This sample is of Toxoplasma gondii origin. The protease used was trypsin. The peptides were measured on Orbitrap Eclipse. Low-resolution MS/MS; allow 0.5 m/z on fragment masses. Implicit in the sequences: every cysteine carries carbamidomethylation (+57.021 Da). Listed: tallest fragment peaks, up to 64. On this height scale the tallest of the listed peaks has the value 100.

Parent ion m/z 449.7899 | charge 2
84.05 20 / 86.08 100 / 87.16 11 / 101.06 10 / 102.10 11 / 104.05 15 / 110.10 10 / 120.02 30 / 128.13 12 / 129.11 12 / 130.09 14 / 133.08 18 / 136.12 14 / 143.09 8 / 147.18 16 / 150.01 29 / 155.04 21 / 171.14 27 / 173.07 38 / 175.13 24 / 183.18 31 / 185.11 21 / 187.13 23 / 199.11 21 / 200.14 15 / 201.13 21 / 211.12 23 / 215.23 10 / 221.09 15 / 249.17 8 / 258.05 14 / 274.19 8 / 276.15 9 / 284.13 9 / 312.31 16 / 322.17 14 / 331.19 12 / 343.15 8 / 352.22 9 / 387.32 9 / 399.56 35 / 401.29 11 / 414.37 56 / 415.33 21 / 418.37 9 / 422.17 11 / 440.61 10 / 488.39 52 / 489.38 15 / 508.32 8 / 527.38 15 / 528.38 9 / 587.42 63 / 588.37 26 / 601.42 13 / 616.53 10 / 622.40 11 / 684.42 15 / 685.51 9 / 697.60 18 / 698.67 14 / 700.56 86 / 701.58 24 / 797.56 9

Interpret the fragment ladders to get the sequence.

With m/z 449.7899 and charge 2+, the precursor has a neutral mass of 897.565 Da.

y ladder (C-terminus first), start = water + proton (19.018):
y1 175.13: +156.11 = R
y2 274.19: +99.06 = V
y3 387.32: +113.13 = L/I
y4 488.39: +101.07 = T
y5 587.42: +99.03 = V
y6 700.56: +113.14 = L/I
y7 797.56: +97.00 = P
Final y -> MH+: 101.01 = T

b ions, from the N-terminus, starting at a proton (1.007):
b2 199.11: +198.10 = a gap (could be P + T, or V + V, in either order)
b3 312.31: +113.20 = L/I

Matched to TPLVTLVR, 897.565 Da calc. Telling L from I takes more than these masses.

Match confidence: firm, 99%
Peak annotations: y1 at 175.13, y2 at 274.19, y3 at 387.32, y4 at 488.39, y5 at 587.42, y6 at 700.56, y7 at 797.56, y7++ at 399.56, b2 at 199.11, b3 at 312.31, a2 at 171.14, immonium L/I at 86.08, y4 isotope at 489.38, y5 isotope at 588.37, y6 isotope at 701.58